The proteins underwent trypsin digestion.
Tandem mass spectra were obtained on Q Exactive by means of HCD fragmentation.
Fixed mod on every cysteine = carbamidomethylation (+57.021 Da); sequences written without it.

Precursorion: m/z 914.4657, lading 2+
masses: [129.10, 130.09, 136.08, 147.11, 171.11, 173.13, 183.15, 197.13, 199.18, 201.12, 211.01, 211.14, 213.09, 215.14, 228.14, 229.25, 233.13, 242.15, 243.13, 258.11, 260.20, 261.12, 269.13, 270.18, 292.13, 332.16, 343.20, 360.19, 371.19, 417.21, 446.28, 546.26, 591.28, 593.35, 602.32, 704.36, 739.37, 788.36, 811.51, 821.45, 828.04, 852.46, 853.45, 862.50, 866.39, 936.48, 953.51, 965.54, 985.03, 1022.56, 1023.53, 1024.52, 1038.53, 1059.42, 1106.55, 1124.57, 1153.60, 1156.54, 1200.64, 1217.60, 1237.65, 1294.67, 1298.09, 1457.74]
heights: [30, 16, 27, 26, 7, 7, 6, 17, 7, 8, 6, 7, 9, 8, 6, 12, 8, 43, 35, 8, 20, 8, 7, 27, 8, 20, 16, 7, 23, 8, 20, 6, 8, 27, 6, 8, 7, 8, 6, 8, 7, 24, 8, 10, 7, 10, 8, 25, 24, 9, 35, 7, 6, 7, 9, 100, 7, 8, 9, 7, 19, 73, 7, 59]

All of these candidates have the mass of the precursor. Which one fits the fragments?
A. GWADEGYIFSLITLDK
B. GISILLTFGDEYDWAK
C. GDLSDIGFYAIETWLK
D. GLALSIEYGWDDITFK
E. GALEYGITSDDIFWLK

E: GALEYGITSDDIFWLK.

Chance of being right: 0.99
Marked peaks:
y1-H2O: 129.10
y1-NH3: 130.09
Imm-Y: 136.08
y1: 147.11
internal GI: 171.11
internal IT-H2O: 197.13
internal IT: 215.14
b3: 242.15
internal LE: 243.13
y2: 260.20
a4: 343.20
b4: 371.19
y3: 446.28
b6: 591.28
y4: 593.35
b7: 704.36
y6: 821.45
y7: 936.48
y9-H2O: 1106.55
y9: 1124.57
y10: 1237.65
y11: 1294.67
y12: 1457.74